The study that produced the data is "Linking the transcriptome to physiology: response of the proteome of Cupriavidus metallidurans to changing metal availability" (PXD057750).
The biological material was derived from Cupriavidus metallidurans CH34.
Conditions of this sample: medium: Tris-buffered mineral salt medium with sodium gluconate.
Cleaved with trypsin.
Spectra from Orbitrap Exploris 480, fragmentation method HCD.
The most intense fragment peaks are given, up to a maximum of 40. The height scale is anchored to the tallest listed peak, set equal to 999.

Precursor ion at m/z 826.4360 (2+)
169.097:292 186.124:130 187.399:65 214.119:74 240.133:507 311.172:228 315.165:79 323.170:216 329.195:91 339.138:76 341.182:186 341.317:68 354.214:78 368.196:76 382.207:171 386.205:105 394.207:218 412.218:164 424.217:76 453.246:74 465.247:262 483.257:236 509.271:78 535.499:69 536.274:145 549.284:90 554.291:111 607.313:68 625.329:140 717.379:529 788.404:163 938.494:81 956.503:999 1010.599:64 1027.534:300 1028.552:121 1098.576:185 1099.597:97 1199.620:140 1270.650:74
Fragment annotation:
549.284 y5
717.379 y7
788.404 y8
956.503 y10
1027.534 y11
1098.576 y12
1199.620 y13
1270.650 y14
214.119 b3
311.172 b4
382.207 b5
453.246 b6
554.291 b7
625.329 b8
938.494 y10-H2O
536.274 b7-H2O
607.313 b8-H2O
186.124 a3
354.214 a5
169.097 int. AP
240.133 int. AAP
315.165 int. AATA
341.182 int. PAAT
412.218 int. PAATA
483.257 int. PAATAA
509.271 int. PAAPAT
Suggested sequence: AAAPAATAAPAAPATATEK
Certainty: very strong, 99%
Not ruled out: none found
Formula: C71H118N20O25
Backbone bonds with an ion: 10 of 18
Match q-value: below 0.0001
Species: Cupriavidus metallidurans
Observed mass: 1650.857 Da